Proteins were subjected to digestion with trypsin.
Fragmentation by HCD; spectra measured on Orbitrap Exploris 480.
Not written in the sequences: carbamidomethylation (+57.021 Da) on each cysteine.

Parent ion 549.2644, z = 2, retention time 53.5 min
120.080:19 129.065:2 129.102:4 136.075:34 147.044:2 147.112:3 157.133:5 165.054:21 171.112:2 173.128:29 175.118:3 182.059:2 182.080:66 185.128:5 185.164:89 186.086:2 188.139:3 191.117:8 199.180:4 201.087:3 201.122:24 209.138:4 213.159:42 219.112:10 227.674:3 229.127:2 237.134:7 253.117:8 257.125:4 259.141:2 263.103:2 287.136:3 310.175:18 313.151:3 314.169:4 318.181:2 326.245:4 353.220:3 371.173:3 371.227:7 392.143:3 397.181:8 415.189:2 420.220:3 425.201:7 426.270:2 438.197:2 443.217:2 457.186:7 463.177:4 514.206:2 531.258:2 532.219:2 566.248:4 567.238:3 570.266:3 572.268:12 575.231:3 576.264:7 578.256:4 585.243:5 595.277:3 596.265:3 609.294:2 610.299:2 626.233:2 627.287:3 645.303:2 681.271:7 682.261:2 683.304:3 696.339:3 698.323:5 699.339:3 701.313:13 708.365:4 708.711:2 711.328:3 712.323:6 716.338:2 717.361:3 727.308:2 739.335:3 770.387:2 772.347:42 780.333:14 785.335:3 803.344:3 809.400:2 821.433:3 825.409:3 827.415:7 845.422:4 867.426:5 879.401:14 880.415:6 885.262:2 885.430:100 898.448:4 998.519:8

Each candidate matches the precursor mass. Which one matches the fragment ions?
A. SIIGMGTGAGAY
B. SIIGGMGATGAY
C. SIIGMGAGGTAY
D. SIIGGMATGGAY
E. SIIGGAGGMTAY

Best fit: A

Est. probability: 99%
Peak labels:
136.08,imm(Y)
173.13,a2
182.08,y1
186.09,internal GAG
201.12,b2
253.12,y2
257.13,internal GAGA
287.14,internal GTGA
353.22,b4-H2O
371.23,b4
438.20,y5
578.26,y7-H2O
596.27,y7
699.34,b8-H2O
717.36,b8
727.31,y8
770.39,b9-H2O
845.42,b10
879.40,y10-H2O
898.45,b11-H2O